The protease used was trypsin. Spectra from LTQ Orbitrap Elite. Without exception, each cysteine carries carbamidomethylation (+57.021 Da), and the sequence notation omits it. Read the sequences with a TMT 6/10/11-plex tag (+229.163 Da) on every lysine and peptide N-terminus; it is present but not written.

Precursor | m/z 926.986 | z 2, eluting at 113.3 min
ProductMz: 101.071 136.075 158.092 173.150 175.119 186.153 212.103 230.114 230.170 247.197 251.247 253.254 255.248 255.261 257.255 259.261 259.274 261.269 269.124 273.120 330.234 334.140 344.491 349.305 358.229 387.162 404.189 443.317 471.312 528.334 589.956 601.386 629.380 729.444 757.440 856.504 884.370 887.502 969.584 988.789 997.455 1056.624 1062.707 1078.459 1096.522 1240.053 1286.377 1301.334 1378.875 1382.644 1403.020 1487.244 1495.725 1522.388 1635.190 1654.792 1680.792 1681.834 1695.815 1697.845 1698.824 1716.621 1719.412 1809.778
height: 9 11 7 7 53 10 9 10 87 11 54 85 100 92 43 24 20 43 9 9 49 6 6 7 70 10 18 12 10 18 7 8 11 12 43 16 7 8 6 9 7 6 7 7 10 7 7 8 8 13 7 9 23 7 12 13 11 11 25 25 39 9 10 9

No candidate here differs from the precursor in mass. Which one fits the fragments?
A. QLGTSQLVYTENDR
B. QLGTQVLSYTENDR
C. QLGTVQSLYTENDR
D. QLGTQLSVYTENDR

QLGTQVLSYTENDR, option B. In terms of matched b and y ions, the counts are 9 for A, 15 for B, 11 for C and 11 for D.

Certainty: high
Interpreted peaks: y_1 = 175.119; y_3 = 404.189; y_7 = 884.370; y_8 = 997.455; y_9 = 1096.522; y_12 = 1382.644; y_13 = 1495.725; b_1 = 358.229; b_2 = 471.312; b_3 = 528.334; b_4 = 629.380; b_5 = 757.440; b_6 = 856.504; b_7 = 969.584; b_8 = 1056.624; y_1-17 = 158.092; y_2-17 = 273.120; y_3-17 = 387.162; a_1 = 330.234; a_2 = 443.317; a_4 = 601.386; a_5 = 729.444; immonium Q = 101.071; immonium Y = 136.075; whole tag = 230.170